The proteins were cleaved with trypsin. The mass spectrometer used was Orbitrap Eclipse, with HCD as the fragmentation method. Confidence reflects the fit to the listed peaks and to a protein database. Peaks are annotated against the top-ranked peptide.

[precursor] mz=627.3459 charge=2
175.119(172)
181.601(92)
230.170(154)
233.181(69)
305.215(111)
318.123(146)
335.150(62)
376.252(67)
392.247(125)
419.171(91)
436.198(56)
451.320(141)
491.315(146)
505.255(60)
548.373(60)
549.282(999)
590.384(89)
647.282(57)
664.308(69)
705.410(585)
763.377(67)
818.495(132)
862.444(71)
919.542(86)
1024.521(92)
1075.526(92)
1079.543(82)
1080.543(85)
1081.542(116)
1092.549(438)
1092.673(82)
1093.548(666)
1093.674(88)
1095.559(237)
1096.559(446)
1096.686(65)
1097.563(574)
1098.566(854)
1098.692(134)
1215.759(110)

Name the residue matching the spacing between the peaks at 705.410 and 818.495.
The gap comes to 113.085. The residue that fits is leucine or isoleucine (L/I), residue mass 113.084.

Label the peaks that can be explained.
175.119  y1 +R
335.150  y2 +C[+57.0215]
436.198  y3 +T
549.282  y4 +L
664.308  y5 +D
763.377  y6 +V
862.444  y7 +V
392.247  b1 +[+304.2071]-S
491.315  b2 +V
590.384  b3 +V
705.410  b4 +D
818.495  b5 +L
919.542  b6 +T
318.123  y2-NH3
419.171  y3-NH3
647.282  y5-NH3
305.215  whole tag

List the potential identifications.
  [+304.2071]-SVVDLTC[+57.0215]R: 99%

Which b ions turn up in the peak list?
b1, b2, b3, b4, b5 and b6.

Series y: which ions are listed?
y1, y2, y3, y4, y5, y6 and y7.

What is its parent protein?
Glyceraldehyde-3-phosphate dehydrogenase, testis-specific (Gapdhs, Q64467), residues 345 to 352 (shared; other genes: 3).

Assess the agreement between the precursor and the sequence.
The expected m/z is 627.3458, making the error +0.2 ppm.